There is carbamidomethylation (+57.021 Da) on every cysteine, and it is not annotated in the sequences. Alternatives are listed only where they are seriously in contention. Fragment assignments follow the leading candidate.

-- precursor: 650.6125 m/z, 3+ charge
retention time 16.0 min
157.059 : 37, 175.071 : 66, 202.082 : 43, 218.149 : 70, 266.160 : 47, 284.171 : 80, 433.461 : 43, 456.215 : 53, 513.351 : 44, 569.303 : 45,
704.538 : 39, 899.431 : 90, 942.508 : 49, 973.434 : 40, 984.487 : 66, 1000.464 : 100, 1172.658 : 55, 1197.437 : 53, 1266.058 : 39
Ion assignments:
284.171	y2 +HK
456.215	y4 +GD
569.303	y5 +I
899.431	y8 +SNE
1000.464	y9 +T
175.071	b2 +SS
266.160	y2-H2O
157.059	b2-H2O
202.082	int(SN)
Candidate: SSSNNTNNMTSNEIGDHK (fairly high)
Mods: none; Theoretical neutral mass: 1948.8181 Da; Matched intensity: 53%; Backbone bonds with an ion: 6 of 17; Precursor neutral mass: 1948.816 Da

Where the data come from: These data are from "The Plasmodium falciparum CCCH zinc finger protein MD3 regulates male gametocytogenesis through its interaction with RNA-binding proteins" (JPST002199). Sample details: organism: Plasmodium falciparum. Protease for the digest: trypsin. The technique used to fragment the peptides was HCD.